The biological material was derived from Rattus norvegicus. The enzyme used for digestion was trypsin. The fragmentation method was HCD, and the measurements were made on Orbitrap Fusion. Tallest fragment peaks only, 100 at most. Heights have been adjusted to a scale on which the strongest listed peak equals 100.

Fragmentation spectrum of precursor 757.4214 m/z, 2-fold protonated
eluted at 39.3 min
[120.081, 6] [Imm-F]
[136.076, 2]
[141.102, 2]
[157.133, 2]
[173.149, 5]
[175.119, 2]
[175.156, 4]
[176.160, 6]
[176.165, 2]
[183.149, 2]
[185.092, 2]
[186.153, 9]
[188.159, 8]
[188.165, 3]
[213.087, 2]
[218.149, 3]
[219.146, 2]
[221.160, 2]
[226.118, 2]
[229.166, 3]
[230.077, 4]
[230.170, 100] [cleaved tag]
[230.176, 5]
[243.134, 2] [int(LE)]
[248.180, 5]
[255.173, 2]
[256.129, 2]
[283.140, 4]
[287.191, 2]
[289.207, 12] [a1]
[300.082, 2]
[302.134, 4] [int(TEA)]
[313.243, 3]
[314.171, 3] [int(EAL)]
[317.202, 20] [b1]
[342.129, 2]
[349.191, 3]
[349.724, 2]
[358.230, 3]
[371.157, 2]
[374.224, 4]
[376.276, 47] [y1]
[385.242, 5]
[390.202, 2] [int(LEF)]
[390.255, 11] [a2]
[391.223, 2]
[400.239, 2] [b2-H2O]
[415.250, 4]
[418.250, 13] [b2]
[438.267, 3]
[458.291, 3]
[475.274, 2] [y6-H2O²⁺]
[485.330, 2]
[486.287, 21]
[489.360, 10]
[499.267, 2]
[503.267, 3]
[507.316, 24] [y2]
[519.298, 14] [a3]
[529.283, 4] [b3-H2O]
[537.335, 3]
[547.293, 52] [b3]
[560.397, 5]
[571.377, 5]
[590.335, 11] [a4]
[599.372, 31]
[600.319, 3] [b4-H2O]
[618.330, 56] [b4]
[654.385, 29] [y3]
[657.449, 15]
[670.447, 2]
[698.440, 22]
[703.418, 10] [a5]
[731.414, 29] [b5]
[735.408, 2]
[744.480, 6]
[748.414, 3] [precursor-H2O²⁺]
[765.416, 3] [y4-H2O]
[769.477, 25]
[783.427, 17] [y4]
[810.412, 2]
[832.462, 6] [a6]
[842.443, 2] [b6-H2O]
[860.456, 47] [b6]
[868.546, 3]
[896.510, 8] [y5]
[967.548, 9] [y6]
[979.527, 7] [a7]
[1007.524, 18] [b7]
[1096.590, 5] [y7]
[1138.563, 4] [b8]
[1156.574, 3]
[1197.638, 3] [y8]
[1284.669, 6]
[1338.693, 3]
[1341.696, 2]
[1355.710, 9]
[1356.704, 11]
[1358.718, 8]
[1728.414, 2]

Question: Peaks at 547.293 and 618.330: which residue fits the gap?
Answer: Observed 71.037, residue mass 71.037, matched to alanine (A).

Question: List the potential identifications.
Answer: [+229.1629]-STEALEFMK[+229.1629]
Confidence: 99%
Not ruled out: none close